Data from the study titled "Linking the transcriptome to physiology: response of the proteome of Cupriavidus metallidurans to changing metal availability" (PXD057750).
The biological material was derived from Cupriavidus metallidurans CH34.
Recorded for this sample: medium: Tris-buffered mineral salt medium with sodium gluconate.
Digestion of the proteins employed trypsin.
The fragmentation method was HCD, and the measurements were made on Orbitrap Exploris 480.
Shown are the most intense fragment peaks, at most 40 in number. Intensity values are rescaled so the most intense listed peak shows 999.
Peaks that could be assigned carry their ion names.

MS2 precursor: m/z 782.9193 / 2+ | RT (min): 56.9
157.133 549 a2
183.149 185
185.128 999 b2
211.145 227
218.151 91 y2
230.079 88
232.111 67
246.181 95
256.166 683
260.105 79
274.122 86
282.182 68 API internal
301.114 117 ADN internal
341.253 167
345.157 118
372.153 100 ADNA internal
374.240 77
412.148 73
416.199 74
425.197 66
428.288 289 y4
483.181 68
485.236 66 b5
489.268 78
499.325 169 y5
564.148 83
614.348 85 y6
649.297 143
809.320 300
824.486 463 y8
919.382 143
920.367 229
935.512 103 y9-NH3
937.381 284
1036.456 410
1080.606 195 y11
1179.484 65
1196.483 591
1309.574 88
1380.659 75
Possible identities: {"IADNAGAQPIDAPIAK": 0.90}
Chemical formula: C68H113N19O23
Calculated monoisotopic mass: 1563.8257 Da
Matched intensity: 42%
Bonds covered: 7 of 15
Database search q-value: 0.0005
Source protein: Pyrrolidone-carboxylate peptidase (pcp1, Q1LSC3)
Precursor neutral mass: 1563.824 Da
Probably mixed in: LAAIC(cam)VQC(cam)C(cam)DQVK, 2+, precursor 782.87. Ions: y2 246.181, b3 256.166, y3 374.240, y4 489.268, y5 649.297, y8 1036.456, y9 1196.483, y10 1309.574